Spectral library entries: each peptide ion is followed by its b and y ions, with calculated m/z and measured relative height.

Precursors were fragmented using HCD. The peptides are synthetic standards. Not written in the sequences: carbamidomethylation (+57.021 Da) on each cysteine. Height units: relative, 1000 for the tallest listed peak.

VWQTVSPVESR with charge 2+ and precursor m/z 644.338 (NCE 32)
• 175.12=60 [y1]
• 262.15=190 [y2]
• 286.15=500 [b2]
• 294.16=40 [y5++]
• 337.68=40 [y6++]
• 391.19=50 [y3]
• 414.21=130 [b3]
• 490.26=20 [y4]
• 501.76=10 [y9++]
• 515.26=70 [b4]
• 587.31=410 [y5]
• 614.33=20 [b5]
• 674.35=1000 [y6]
• 773.42=440 [y7]
• 874.46=890 [y8]
• 1002.52=750 [y9]
• 1188.60=20 [y10]

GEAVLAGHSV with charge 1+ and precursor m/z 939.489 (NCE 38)
• 187.07=520 [b2]
• 205.12=50 [y2]
• 258.11=1000 [b3]
• 342.18=310 [y3]
• 357.18=240 [b4]
• 399.20=120 [y4]
• 470.24=110 [y5]
• 583.32=80 [y6]
• 735.38=30 [b8]
• 822.41=40 [b9]

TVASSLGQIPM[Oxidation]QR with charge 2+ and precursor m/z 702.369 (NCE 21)
• 175.12=20 [y1]
• 201.12=100 [b2]
• 272.16=80 [b3]
• 303.18=20 [y2]
• 359.19=50 [b4]
• 446.22=30 [b5]
• 450.21=20 [y3]
• 523.28=90 [y9++]
• 547.27=1000 [y4]
• 559.31=90 [b6]
• 566.79=50 [y10++]
• 602.31=200 [y11++]
• 616.33=20 [b7]
• 660.35=190 [y5]
• 744.39=100 [b8]
• 788.41=100 [y6]
• 845.43=470 [y7]
• 857.47=320 [b9]
• 958.51=100 [y8]
• 1045.55=80 [y9]
• 1132.58=70 [y10]
• 1203.61=90 [y11]
• 1229.62=10 [b12]

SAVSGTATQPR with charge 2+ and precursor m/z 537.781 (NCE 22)
• 159.08=212 [b2]
• 258.14=424 [b3]
• 272.17=333 [y2]
• 345.18=242 [b4]
• 400.23=106 [y3]
• 402.20=61 [b5]
• 409.21=61 [y8++]
• 458.75=530 [y9++]
• 494.26=15 [y10++]
• 501.28=273 [y4]
• 503.25=91 [b6]
• 572.32=258 [y5]
• 574.28=76 [b7]
• 673.36=197 [y6]
• 675.33=45 [b8]
• 730.38=455 [y7]
• 803.39=106 [b9]
• 817.42=1000 [y8]
• 916.48=106 [y9]

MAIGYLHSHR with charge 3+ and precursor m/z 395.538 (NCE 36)
• 175.12=810 [y1]
• 203.08=200 [b2]
• 268.64=400 [y4++]
• 312.18=170 [y2]
• 325.18=180 [y5++]
• 399.21=760 [y3]
• 406.71=40 [y6++]
• 435.22=130 [y7++]
• 536.27=1000 [y4]
• 649.35=580 [y5]
• 812.42=150 [y6]
• 869.44=730 [y7]

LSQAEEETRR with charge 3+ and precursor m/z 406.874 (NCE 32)
• 175.12=130 [y1]
• 201.12=50 [b2]
• 216.64=60 [y3++]
• 281.16=40 [y4++]
• 345.68=100 [y5++]
• 410.20=70 [y6++]
• 432.27=30 [y3]
• 445.72=290 [y7++]
• 509.75=250 [y8++]
• 553.27=1000 [y9++]
• 561.31=20 [y4]
• 690.35=20 [y5]
• 819.40=10 [y6]
• 890.43=20 [y7]

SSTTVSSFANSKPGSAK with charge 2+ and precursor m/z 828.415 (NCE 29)
• 147.11=40 [y1]
• 175.07=40 [b2]
• 218.15=20 [y2]
• 276.12=10 [b3]
• 362.20=10 [y4]
• 377.17=100 [b4]
• 430.24=40 [y9++]
• 459.26=640 [y5]
• 476.24=60 [b5]
• 547.29=20 [y11++]
• 563.27=40 [b6]
• 587.35=80 [y6]
• 590.80=120 [y12++]
• 640.34=110 [y13++]
• 674.38=110 [y7]
• 690.86=130 [y14++]
• 741.38=130 [y15++]
• 784.90=20 [y16++]
• 788.43=230 [y8]
• 859.46=330 [y9]
• 868.40=10 [b9]
• 1006.53=270 [y10]
• 1069.48=10 [b11]
• 1093.56=320 [y11]
• 1180.60=1000 [y12]
• 1279.66=170 [y13]
• 1380.71=50 [y14]

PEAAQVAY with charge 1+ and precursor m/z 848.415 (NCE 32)
• 182.08=50 [y1]
• 227.10=450 [b2]
• 253.12=50 [y2]
• 298.14=980 [b3]
• 352.19=40 [y3]
• 369.18=640 [b4]
• 497.24=1000 [b5]
• 551.28=90 [y5]
• 596.30=490 [b6]
• 622.32=40 [y6]
• 667.34=130 [b7]

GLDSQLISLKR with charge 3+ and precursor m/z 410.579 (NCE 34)
• 171.11=270 [b2]
• 175.12=370 [y1]
• 252.17=50 [y4++]
• 286.14=10 [b3]
• 303.21=100 [y2]
• 308.71=40 [y5++]
• 365.25=30 [y6++]
• 416.30=110 [y3]
• 472.80=60 [y8++]
• 503.33=1000 [y4]
• 530.31=50 [y9++]
• 616.41=890 [y5]
• 729.50=710 [y6]
• 857.56=100 [y7]